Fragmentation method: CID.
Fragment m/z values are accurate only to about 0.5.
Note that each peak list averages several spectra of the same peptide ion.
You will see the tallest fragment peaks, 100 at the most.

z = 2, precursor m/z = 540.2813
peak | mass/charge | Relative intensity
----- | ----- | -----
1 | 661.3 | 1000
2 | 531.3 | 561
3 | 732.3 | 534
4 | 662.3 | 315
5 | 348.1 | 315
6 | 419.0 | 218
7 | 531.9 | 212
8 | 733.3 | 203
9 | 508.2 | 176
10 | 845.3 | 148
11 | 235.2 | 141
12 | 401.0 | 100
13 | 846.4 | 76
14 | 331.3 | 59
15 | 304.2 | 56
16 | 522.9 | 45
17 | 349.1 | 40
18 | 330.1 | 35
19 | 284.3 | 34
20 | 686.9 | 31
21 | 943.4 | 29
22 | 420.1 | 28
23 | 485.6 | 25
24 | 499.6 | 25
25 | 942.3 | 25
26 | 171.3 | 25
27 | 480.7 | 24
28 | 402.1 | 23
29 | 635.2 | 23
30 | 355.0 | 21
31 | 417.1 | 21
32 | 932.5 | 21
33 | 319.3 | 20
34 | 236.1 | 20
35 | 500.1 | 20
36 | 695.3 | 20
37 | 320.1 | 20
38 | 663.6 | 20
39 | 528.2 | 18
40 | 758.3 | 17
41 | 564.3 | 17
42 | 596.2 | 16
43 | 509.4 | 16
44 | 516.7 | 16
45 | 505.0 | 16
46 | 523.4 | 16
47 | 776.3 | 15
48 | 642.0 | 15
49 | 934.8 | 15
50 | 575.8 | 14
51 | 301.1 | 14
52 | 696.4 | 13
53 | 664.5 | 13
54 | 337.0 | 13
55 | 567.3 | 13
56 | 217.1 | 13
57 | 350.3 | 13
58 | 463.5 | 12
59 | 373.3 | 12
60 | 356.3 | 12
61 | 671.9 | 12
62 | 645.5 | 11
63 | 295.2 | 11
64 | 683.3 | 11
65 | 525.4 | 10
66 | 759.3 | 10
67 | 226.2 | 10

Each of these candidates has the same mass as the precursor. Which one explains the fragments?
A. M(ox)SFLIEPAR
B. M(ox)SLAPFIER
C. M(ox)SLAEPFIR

B
Compare the matched b and y ions: 3 for A, 14 for B and 10 for C.

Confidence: 0.99
Identified fragments: b2 235.2, y2 304.2, b3-18 330.1, y5^2 331.3, b3 348.1, b4-18 401.0, b4-18 isotope 402.1, y3 417.1, b4 419.0, b4 isotope 420.1, parent-18^2 531.3, a6 635.2, y5 661.3, y5 isotope 662.3, y6 732.3, y6 isotope 733.3, y7 845.3, y7 isotope 846.4, y8 932.5